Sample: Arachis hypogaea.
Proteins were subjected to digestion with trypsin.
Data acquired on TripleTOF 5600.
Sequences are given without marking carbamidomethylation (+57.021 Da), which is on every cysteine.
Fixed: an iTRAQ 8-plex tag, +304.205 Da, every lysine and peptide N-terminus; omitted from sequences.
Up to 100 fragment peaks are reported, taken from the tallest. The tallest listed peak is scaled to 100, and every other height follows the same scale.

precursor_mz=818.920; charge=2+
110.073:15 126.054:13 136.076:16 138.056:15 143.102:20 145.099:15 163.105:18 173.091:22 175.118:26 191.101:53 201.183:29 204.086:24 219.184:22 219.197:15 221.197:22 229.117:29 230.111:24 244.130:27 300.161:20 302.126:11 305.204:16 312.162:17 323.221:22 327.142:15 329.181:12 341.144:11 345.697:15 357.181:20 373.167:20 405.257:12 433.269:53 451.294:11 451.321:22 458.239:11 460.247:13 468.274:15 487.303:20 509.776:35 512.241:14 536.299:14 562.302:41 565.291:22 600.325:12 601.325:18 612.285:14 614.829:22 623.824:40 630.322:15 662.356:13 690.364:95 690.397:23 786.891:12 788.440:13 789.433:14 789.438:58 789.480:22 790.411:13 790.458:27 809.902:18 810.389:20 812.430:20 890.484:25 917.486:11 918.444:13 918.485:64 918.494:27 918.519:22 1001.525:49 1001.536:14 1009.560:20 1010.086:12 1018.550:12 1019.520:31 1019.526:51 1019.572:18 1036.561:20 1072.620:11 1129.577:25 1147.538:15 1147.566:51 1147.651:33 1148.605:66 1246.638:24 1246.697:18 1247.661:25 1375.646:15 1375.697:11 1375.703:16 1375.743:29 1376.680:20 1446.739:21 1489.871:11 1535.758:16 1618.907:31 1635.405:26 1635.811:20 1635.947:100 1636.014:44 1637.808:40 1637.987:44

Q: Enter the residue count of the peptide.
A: Residue count: 12.

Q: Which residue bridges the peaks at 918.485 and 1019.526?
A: It works out to 101.041, which fits threonine (T) (residue mass 101.048).

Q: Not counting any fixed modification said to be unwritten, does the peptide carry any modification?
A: The answer is no.

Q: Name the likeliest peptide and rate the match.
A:
* QEQVETQVEATA (secure, 99%)

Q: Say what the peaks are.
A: y(2)-H2O = 173.091, y(2) = 191.101, y(3)-H2O = 244.130, internal TQV = 329.181, y(4)-H2O = 373.167, b(1) = 433.269, b(3) = 690.364, b(4) = 789.438, prec-H2O++ = 809.902, a(5) = 890.484, b(5) = 918.485, b(6)-H2O = 1001.525, b(6) = 1019.526, b(7)-H2O = 1129.577, b(8) = 1246.638, b(9) = 1375.703, b(10) = 1446.739

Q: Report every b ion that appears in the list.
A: b1, b3, b4, b5, b6, b8, b9 and b10.

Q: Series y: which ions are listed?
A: y2.

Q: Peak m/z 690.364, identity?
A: m/z 690.364, ion b(3), the first 3 residues (QEQ), charge 1+.